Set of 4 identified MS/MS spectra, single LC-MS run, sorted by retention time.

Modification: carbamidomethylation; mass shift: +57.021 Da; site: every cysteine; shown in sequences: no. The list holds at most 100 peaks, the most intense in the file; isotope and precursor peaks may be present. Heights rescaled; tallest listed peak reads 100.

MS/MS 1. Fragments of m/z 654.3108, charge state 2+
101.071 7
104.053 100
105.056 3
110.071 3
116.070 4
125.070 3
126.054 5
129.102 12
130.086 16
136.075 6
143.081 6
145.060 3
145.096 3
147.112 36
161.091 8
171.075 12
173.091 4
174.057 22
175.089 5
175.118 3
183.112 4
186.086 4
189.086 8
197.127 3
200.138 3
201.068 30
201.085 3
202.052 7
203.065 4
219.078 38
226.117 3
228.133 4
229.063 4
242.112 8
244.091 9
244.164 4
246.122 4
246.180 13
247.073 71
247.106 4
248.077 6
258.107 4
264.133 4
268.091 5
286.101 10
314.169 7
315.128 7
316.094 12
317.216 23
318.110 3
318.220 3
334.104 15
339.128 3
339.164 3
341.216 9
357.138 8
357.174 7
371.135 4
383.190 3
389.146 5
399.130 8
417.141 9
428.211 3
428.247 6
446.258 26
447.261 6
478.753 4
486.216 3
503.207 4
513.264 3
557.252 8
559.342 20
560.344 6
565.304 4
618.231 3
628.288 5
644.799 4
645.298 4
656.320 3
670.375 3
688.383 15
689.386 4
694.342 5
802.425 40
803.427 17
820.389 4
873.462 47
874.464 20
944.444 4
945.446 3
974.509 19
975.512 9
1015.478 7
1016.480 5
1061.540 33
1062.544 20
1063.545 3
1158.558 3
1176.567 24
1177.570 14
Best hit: MDSTANEIEAVK
Conf.: 99%
Explained intensity: 74%; Bond coverage: 11 of 11; From protein: Protein disulfide-isomerase (P4HB, A0A671TNP4)
Annotated peaks:
y1 +K	147.11
y2 +V	246.18
y3 +A	317.22
y4 +E	446.26
y5 +I	559.34
y6 +E	688.38
y7 +N	802.43
y8 +A	873.46
y9 +T	974.51
y10 +S	1061.54
y11 +D	1176.57
b2 +MD	247.07
b3 +S	334.10
y1-H2O	129.10
y1-NH3	130.09
y4-H2O	428.25
y6-H2O	670.38
y9-H2O(2+)	478.75
y11-H2O	1158.56
b2-H2O	229.06
b3-H2O	316.09
b4-H2O	417.14
a2	219.08
int. TA-CO	145.10
int. ST-CO	161.09
int. ST-H2O	171.08
int. TA	173.09
int. AN	186.09
int. ST	189.09
int. EA	201.09
int. DS	203.07
int. NE	244.09
int. IEA	314.17
int. ANE	315.13
int. NEI-H2O	339.16
int. NEI	357.17
int. ANEI	428.21
int. NEIE	486.22
immonium M	104.05
immonium M+i	105.06
b2+i	248.08
y3+i	318.22
y4+i	447.26
y5+i	560.34
y6+i	689.39
y7+i	803.43
y8+i	874.46
y9+i	975.51
y10+i	1062.54
y10+2i	1063.55
y11+i	1177.57

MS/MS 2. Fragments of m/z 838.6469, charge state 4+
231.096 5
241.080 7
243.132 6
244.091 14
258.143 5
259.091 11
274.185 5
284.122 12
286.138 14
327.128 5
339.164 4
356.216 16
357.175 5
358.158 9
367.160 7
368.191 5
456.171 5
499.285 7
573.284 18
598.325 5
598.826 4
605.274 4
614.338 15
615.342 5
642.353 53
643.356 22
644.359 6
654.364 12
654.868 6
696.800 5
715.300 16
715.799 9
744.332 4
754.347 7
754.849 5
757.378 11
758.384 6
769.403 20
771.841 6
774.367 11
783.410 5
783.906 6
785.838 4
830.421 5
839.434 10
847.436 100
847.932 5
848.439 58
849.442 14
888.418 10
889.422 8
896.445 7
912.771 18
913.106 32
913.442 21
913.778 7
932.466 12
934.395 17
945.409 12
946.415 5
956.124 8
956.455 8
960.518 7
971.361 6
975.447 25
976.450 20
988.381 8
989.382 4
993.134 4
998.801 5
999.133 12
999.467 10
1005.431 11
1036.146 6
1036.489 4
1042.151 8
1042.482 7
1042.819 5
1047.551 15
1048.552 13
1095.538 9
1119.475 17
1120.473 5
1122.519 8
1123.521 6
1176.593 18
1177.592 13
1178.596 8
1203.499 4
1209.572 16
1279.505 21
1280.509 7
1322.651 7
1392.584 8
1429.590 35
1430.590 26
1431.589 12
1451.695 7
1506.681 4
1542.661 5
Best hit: DLEEEPEDDRGLILGKLPEEEGPGEAEEEK
Conf.: 90%
Explained intensity: 22%; Bond coverage: 7 of 29; From protein: DENN domain containing 4C (DENND4C, A0A671YX40)
Annotated peaks:
y5	605.27
y9	945.41
y11 +EE	1203.50
y13 +PE	1429.59
y13(2+)	715.30
y14 +L	1542.66
y14(2+)	771.84
y25(3+)	912.77
y27(3+) +EE	998.80
b3 +DLE	358.16
y2-H2O	258.14
b16-H2O(2+)	896.45
y13(2+)+i	715.80
y25(3+)+i	913.11
y25(3+)+2i	913.44
y25(3+)+3i	913.78
y9+i	946.42
y27(3+)+i	999.13
y27(3+)+2i	999.47
y13+i	1430.59
y13+2i	1431.59
Further peaks fit a co-eluting peptide: DGILCNACCPGWVR (2+), giving y2 274.19, b3 286.14, y5 614.34, b7 744.33, y6 774.37, y7 934.40, y8 1005.43, y9 1119.48, y10 1279.51, y11 1392.58

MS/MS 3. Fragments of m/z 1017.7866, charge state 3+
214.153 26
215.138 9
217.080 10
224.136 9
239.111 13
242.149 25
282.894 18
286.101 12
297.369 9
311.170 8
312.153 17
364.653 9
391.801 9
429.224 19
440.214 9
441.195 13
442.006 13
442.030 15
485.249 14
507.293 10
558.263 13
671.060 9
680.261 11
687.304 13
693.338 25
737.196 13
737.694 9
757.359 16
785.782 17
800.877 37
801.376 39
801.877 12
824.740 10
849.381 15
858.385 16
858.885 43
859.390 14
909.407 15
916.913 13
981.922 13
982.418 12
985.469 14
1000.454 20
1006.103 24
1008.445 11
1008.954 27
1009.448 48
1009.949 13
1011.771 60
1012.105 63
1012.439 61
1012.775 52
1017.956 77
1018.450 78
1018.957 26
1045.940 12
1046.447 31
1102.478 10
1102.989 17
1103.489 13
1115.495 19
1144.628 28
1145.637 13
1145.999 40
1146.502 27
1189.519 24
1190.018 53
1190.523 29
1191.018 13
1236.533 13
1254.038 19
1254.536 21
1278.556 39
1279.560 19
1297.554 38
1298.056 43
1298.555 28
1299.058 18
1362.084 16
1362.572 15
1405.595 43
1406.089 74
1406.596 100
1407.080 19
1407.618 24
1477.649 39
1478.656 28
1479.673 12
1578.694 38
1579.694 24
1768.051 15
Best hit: QLSESESSLEMDDERYFNEMSAQGLR
Conf.: 90%
Explained intensity: 50%; Bond coverage: 10 of 25; From protein: Coiled-coil domain containing 6a (CCDC6, A0A671YZV0)
Annotated peaks:
y13(2+)	800.88
y14(2+) +D	858.39
y17(2+) +EMD	1045.94
y18(2+) +L	1102.48
y19(2+) +S	1146.00
y20(2+) +S	1189.52
y21(2+) +E	1254.04
y22(2+) +S	1297.55
y23(2+) +E	1362.08
y24(2+) +S	1405.60
b2 +QL	242.15
y14-H2O(2+)	849.38
b2-H2O	224.14
b3-H2O	311.17
b3-NH3	312.15
b4-H2O	440.21
b4-NH3	441.20
a2	214.15
precursor-H2O(3+)	1011.77
y13(2+)+i	801.38
y13(2+)+2i	801.88
precursor-H2O(3+)+i	1012.11
precursor-H2O(3+)+2i	1012.44
precursor-H2O(3+)+3i	1012.78
y18(2+)+i	1102.99
y18(2+)+2i	1103.49
y19(2+)+i	1146.50
y20(2+)+i	1190.02
y20(2+)+2i	1190.52
y20(2+)+3i	1191.02
y21(2+)+i	1254.54
y22(2+)+i	1298.06
y22(2+)+2i	1298.56
y22(2+)+3i	1299.06
y24(2+)+i	1406.09
y24(2+)+2i	1406.60

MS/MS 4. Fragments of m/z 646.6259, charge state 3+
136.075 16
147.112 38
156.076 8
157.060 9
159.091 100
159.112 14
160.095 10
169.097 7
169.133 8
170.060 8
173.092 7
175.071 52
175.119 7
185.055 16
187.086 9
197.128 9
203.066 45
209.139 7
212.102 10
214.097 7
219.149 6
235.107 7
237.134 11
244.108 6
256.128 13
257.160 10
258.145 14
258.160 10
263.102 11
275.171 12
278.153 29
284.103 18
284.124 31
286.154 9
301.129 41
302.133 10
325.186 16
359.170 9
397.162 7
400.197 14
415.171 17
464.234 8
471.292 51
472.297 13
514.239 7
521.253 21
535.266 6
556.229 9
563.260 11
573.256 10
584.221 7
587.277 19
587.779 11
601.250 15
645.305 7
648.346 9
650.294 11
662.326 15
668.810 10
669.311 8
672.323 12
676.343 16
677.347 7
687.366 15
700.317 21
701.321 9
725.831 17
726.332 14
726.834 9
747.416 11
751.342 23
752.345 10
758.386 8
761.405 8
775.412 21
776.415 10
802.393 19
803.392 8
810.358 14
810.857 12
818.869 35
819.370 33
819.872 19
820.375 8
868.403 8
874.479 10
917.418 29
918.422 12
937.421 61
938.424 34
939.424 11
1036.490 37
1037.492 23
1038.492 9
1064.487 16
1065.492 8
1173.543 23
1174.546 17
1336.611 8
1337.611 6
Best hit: DSVWNYHVWTEGWMK
Conf.: 99%
Explained intensity: 63%; Bond coverage: 13 of 14; From protein: Protein-glutamine gamma-glutamyltransferase 2 (A0A671URP0)
Annotated peaks:
y1 +K	147.11
y2 +M	278.15
y3 +W	464.23
y4 +G	521.25
y5 +E	650.29
y6 +T	751.34
y7 +W	937.42
y8 +V	1036.49
y9 +H	1173.54
y9(2+)	587.28
y10 +Y	1336.61
y10(2+)	668.81
y11(2+) +N	725.83
y12(2+) +W	818.87
y13(2+) +V	868.40
b2 +DS	203.07
y12-NH3(2+)	810.36
b2-H2O	185.06
b3-H2O	284.12
a2	175.07
int. HV-CO	209.14
int. HV	237.13
int. GW	244.11
int. VW-CO	258.16
int. VW	286.15
int. WN	301.13
int. VWN	400.20
int. NYH	415.17
int. NYHV	514.24
int. VWNY	563.26
int. WNYH	601.25
immonium Y	136.08
immonium W	159.09
immonium W+i	160.10
int. WN+i	302.13
y9(2+)+i	587.78
y10(2+)+i	669.31
y11(2+)+i	726.33
y11(2+)+2i	726.83
y6+i	752.35
y12-NH3(2+)+i	810.86
y12(2+)+i	819.37
y12(2+)+2i	819.87
y12(2+)+3i	820.38
y7+i	938.42
y7+2i	939.42
y8+i	1037.49
y8+2i	1038.49
y9+i	1174.55
y10+i	1337.61

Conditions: The origin of the sample is Sparus aurata. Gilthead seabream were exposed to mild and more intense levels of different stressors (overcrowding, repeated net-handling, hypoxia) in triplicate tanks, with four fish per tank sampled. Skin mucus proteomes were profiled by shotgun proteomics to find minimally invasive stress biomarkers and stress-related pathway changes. Conditions of this sample: material: skin mucus; treatment: hypoxia. enzyme=trypsin. The experiment used Q Exactive as its mass spectrometer.